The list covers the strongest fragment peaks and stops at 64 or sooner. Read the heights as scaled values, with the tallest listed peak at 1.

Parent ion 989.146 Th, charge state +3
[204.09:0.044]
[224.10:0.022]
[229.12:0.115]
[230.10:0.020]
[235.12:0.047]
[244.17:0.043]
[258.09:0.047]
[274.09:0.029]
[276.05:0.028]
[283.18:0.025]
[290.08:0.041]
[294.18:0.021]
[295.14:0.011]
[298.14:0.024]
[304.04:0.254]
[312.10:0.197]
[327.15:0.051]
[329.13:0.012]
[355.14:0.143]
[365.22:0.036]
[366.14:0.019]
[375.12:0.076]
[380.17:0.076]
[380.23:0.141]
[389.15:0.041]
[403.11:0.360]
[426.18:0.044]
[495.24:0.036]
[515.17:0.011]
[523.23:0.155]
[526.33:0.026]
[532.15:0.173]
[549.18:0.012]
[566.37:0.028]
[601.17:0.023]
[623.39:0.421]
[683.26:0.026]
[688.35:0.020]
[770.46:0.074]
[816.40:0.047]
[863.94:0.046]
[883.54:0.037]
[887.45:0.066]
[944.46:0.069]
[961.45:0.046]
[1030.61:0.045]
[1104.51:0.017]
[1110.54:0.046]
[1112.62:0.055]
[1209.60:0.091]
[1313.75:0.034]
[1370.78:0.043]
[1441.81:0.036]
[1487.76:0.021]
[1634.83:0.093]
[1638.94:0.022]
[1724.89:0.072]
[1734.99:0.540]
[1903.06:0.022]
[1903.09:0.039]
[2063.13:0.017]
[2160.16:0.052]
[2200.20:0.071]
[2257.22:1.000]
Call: C[Carbamidomethyl]C[Carbamidomethyl]VEC[Carbamidomethyl]PPC[Carbamidomethyl]PAPPVAGPSVFLFPPK[Carbamidomethyl]PK
Conf.: leaning
Observed mass: 2964.416 Da
Ions assigned:
m/z 229.12: int. VE
m/z 230.10: int. C[Carbamidomethyl]P-CO
m/z 244.17: y2
m/z 258.09: int. C[Carbamidomethyl]P
m/z 283.18: int. PK[Carbamidomethyl]
m/z 290.08: int. EC[Carbamidomethyl]
m/z 294.18: int. PPV
m/z 329.13: int. C[Carbamidomethyl]PA
m/z 355.14: int. C[Carbamidomethyl]PP
m/z 365.22: int. APPV
m/z 380.23: int. PPK[Carbamidomethyl]
m/z 389.15: int. C[Carbamidomethyl]VE
m/z 426.18: int. PC[Carbamidomethyl]PA
m/z 515.17: int. C[Carbamidomethyl]PPC[Carbamidomethyl]
m/z 523.23: int. PPC[Carbamidomethyl]PA
m/z 526.33: y4
m/z 549.18: b4
m/z 623.39: y5
m/z 770.46: y6
m/z 883.54: y7
m/z 1030.61: y8
m/z 1313.75: y11
m/z 1370.78: y12
m/z 1441.81: y13
m/z 1734.99: y16
m/z 1903.09: y18
m/z 2063.13: y19
m/z 2160.16: y20
m/z 2257.22: y21

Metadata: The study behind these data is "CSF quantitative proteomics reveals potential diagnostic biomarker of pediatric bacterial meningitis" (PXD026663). The sample is from Homo sapiens. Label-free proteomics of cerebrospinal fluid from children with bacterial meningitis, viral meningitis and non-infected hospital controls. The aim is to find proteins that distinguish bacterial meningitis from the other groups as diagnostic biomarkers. Sample conditions: material: cerebrospinal fluid. The digesting enzyme was trypsin. Acquisition was done on Q Exactive. Processing: isotope clusters collapsed and converted to charge 1; other peaks left as measured.